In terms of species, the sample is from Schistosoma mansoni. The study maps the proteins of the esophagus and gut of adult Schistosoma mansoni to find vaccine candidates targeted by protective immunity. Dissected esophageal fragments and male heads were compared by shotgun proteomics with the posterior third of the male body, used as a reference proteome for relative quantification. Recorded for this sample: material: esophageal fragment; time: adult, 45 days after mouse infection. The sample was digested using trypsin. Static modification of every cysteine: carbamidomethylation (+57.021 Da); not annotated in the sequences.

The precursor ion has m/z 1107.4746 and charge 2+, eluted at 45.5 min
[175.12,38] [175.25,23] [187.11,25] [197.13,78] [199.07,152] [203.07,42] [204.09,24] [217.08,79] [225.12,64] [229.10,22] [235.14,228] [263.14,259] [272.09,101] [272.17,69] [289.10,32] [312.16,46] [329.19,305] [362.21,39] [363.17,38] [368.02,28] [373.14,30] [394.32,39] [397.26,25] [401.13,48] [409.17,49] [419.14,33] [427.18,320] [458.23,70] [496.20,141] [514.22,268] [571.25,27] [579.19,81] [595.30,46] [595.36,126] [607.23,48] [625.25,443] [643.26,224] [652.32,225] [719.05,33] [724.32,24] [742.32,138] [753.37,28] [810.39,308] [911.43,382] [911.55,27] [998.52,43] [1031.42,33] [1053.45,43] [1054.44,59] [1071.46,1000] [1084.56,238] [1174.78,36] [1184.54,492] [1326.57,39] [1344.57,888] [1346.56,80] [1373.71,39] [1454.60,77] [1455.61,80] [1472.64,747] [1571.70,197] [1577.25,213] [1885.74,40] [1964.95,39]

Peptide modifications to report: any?
Yes. Modification list: cyclisation to pyroglutamate on the N-terminus.

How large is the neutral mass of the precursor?
2212.935 Da, found by subtracting 1.00728 from the m/z and multiplying the difference by 2.

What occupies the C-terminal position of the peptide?
Residue: arginine (R).

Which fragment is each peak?
- 175.12: y1 +R
- 272.17: y2 +P
- 329.19: y3 +G
- 458.23: y4 +E
- 595.30: y5 +H
- 652.32: y6 +G
- 753.37: y7 +T
- 810.39: y8 +G
- 911.43: y9 +T
- 1071.46: y10 +C
- 1184.54: y11 +I
- 1344.57: y12 +C
- 1472.64: y13 +Q
- 1571.70: y14 +V
- 225.12: b2 +[-17.0265]-QI
- 312.16: b3 +S
- 427.18: b4 +D
- 514.22: b5 +S
- 643.26: b6 +E
- 742.32: b7 +V
- 1053.45: y10-H2O
- 1054.44: y10-NH3
- 1326.57: y12-H2O
- 1455.61: y13-NH3
- 409.17: b4-H2O
- 496.20: b5-H2O
- 625.25: b6-H2O
- 724.32: b7-H2O
- 197.13: a2
- 199.07: int. SE-H2O
- 203.07: int. SD
- 217.08: int. SE
- 289.10: int. QC
- 419.14: int. SDSE

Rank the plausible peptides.
[-17.0265]-QISDSEVQCICTGTGHEGPR [probable, 90%]

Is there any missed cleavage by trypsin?
Missed cleavages: none.

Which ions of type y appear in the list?
y1, y2, y3, y4, y5, y6, y7, y8, y9, y10, y11, y12, y13 and y14.

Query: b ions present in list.
b2, b3, b4, b5, b6 and b7.

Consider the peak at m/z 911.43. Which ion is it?
Ion y9 is the peak at m/z 911.43: the last 9 residues (TGTGHEGPR), charge 1+.